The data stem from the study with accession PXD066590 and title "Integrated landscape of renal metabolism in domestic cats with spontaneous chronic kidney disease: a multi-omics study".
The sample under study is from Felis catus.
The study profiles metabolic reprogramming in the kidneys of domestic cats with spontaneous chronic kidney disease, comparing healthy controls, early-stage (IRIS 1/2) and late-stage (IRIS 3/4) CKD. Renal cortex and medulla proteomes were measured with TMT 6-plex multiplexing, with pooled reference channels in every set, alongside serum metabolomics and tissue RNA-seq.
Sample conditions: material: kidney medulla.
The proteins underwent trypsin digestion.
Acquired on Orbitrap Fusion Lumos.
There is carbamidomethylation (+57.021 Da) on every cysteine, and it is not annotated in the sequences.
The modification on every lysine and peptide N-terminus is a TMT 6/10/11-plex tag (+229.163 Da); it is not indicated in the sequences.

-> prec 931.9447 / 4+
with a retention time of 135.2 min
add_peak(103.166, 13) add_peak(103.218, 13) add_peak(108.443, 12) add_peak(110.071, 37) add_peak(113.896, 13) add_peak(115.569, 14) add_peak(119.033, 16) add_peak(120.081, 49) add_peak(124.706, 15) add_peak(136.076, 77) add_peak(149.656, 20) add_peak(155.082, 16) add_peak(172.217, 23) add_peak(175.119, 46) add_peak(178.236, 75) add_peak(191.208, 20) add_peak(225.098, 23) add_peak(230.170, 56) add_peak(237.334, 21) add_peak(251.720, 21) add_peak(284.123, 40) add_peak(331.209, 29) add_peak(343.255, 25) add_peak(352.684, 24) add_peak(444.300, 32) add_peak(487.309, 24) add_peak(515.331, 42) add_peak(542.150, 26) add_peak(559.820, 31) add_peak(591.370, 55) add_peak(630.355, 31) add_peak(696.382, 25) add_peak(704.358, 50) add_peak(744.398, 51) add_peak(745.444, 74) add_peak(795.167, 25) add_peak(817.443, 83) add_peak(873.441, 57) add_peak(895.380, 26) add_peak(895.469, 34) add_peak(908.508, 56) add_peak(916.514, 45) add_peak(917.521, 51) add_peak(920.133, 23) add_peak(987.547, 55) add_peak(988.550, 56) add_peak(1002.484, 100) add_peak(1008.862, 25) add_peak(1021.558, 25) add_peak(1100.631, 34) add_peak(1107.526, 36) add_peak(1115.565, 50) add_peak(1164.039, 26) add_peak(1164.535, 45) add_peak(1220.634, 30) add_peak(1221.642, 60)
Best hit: ITFPGYFTNTCCSHPLSNPGELEENDAIGVR (probable)
Monoisotopic mass: 3723.7500 Da; Explained intensity: 49%; Bonds covered: 14 of 30; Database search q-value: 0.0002; Measured neutral mass: 3723.750 Da
Interpreted peaks: Imm-H 110.071, Imm-F 120.081, Imm-Y 136.076, internal PG 155.082, y1 175.119, internal SH 225.098, tag ion 230.170, internal PGE 284.123, y3 331.209, b1 343.255, b2 444.300, y5 515.331, b3 591.370, y6 630.355, y7 744.398, b5 745.444, y8 873.441, b6 908.508, y9 1002.484, y10 1115.565, b18^2 1164.039, b18^2 13C 1164.535